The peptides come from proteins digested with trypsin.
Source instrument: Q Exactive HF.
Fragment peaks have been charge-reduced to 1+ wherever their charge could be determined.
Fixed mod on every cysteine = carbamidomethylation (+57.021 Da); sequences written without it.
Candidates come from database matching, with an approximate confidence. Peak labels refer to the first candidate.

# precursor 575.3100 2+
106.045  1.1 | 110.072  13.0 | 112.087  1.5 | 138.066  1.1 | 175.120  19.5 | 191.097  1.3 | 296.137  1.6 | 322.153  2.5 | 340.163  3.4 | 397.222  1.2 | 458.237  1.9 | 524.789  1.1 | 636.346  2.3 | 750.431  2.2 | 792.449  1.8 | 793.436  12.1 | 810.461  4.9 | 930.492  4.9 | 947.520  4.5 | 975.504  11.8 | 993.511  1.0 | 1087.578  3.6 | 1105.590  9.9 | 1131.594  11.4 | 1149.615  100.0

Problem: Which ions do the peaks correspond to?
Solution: 175.120 -> y1 +R | 458.237 -> y4 +PAD | 810.461 -> y7 +PVR | 947.520 -> y8 +H | 524.789 -> y9++ +T | 340.163 -> b3 +TTH | 975.504 -> b9 | 792.449 -> y7-H2O | 793.436 -> y7-NH3 | 397.222 -> y7-NH3++ | 930.492 -> y8-NH3 | 322.153 -> b3-H2O | 1149.615 -> precursor | 636.346 -> PVRPAD internal | 110.072 -> immonium H | 112.087 -> immonium R-NH3

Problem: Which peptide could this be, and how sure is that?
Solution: {"TTHPVRPADR": 0.99}

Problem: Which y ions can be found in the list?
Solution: y1, y4, y7, y8 and y9.